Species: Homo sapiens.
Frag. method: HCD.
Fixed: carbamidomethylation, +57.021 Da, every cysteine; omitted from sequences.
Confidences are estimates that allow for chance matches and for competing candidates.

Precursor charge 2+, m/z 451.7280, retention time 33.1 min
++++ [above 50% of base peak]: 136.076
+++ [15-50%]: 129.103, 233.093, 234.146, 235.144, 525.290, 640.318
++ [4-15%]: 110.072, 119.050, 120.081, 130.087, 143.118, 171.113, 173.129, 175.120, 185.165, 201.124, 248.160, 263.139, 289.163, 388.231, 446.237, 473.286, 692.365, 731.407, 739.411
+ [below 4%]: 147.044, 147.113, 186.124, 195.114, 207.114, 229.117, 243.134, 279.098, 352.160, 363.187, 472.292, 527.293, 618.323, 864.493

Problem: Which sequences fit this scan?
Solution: YVDHVNR
Estimated probability: 0.99
Alternative assignments: -

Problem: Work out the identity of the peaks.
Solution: immonium Y = 136.076, a2 = 235.144, y5 = 640.318, y4 = 525.290, y1 = 175.120, y3 = 388.231, y2 = 289.163, b2 = 263.139, immonium H = 110.072, int(VDH) = 352.160

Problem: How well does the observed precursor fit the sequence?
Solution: With a calculated m/z of 451.7276, the error comes to +0.9 ppm.